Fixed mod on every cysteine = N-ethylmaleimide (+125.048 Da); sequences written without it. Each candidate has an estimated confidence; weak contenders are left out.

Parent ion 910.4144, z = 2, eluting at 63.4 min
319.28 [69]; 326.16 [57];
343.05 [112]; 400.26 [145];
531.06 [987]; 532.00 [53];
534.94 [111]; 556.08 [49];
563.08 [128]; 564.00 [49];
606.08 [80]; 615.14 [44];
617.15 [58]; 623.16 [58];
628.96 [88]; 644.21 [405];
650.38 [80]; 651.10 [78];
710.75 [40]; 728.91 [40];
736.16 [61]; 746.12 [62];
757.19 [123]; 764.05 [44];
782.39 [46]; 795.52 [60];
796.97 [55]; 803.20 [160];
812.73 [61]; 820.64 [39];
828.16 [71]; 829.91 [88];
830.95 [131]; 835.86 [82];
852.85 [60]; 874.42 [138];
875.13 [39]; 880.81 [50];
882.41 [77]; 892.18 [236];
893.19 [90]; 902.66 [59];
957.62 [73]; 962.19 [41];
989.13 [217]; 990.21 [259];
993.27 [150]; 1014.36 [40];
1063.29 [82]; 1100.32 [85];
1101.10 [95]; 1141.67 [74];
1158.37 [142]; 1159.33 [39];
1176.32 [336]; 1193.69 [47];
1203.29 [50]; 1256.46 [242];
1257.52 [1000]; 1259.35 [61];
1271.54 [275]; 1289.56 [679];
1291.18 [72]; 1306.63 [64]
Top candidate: TLCM(ox)ESEQILPDGSR
Match confidence: 0.99
Not ruled out: none found
Modifications: oxidation on M4
Intensity explained: 38%
Cleavages seen: 5 of 14
Precursor neutral mass: 1818.814 Da
Order not shown by the fragments: T1-L2, C3-S6, E7-Q8, P11-R15
Peak assignments:
531.06,y5
644.21,y6
757.19,y7
1014.36,y9
803.20,y13²⁺
1063.29,b8
1176.32,b9
1289.56,b10
1158.37,b9-H2O
1271.54,b10-H2O
532.00,y5 13C

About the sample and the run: Proteins were proteolysed with trypsin. Spectra were acquired by CID fragmentation; the instrument was Orbitrap Fusion Lumos. Fragment m/z values are accurate only to about 0.5.